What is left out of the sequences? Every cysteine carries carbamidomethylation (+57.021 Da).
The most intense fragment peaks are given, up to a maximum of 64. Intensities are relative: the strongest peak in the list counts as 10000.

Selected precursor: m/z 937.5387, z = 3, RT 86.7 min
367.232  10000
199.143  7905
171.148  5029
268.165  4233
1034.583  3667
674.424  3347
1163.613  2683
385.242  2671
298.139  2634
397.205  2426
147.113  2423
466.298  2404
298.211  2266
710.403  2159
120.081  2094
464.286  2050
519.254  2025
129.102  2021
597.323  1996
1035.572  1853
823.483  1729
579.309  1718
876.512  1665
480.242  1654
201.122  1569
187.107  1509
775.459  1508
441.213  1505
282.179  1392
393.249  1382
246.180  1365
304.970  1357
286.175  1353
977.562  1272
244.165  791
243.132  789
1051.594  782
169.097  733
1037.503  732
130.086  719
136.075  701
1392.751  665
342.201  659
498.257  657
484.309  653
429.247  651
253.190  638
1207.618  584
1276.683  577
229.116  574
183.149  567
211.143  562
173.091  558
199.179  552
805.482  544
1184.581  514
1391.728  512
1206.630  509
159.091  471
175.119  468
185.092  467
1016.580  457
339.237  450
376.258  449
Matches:
1. VVVSVPAEVTVILLDIEGTTTPIAFVK | 0.99
Mods: none
Elemental formula: C131H220N28O39
Cleavages seen: 15 of 26
Neutral mass: 2809.594 Da
Fragment matches: 120.08 F immonium, 129.10 y1-H2O, 130.09 y1-NH3, 147.11 y1, 169.10 PA internal, 171.15 a2, 183.15 PI-CO internal, 187.11 VS internal, 199.14 b2, 201.12 VT internal, 211.14 PI internal, 229.12 EV internal, 243.13 IE internal, 246.18 y2, 268.17 VPA internal, 282.18 PIA internal, 286.18 VVS internal, 298.14 PAE internal, 298.21 b3, 342.20 LLD internal, 367.23 b4-H2O, 385.24 b4, 393.25 y3, 397.21 VPAE internal, 429.25 PIAF internal, 464.29 y4, 466.30 b5-H2O, 484.31 b5, 498.26 PAEVT internal, 597.32 PAEVTV internal, 674.42 y6, 775.46 y7, 876.51 y8, 977.56 y9, 1016.58 y10-H2O, 1034.58 y10, 1163.61 y11, 1391.73 y13

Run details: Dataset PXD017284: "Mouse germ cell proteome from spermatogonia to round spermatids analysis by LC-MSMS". This one is from Mus musculus. Sample details: material: male germ cells; fraction: fraction 4. Enzyme used for proteolysis: trypsin. MS2 spectra: HCD, acquired on Q Exactive HF.